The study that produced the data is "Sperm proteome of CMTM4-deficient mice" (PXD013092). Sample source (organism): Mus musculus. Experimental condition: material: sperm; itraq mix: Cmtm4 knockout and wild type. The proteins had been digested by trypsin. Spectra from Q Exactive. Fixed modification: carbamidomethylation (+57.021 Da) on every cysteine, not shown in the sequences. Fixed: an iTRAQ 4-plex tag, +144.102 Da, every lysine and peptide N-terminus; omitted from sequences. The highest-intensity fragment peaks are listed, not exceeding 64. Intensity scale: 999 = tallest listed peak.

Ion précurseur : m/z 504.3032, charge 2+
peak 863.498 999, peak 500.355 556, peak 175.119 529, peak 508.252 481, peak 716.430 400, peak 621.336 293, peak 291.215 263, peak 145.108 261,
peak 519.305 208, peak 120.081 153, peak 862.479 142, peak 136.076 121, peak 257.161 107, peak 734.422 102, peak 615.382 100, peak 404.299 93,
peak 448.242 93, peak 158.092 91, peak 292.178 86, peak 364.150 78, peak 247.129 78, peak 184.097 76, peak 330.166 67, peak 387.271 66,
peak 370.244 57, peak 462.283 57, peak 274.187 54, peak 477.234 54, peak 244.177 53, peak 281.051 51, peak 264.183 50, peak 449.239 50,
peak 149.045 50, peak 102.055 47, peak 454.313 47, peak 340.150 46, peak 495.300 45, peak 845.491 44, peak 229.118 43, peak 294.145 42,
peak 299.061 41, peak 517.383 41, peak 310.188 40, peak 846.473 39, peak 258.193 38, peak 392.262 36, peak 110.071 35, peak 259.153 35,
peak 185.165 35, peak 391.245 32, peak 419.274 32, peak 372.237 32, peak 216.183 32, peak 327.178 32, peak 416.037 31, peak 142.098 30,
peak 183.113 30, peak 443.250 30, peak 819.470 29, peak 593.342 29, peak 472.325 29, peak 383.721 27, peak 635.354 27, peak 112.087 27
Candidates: {"FTDILVR": 0.99}
Mods: only the fixed ones | Theoretical neutral mass: 1006.5933 Da | Intensity explained: 52% | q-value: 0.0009 | Measured neutral mass: 1006.592 Da
Identified fragments:
112.087 immonium R-NH3
120.081 immonium F
145.108 intact tag
158.092 y1-NH3
175.119 y1
229.118 int DI
257.161 y2-NH3
264.183 a1
274.187 y2
292.178 b1
330.166 int TDI
370.244 y3-NH3
387.271 y3
443.250 int TDIL
495.300 precursor-H2O²⁺
500.355 y4
508.252 b3
593.342 a4
615.382 y5
621.336 b4
716.430 y6
734.422 b5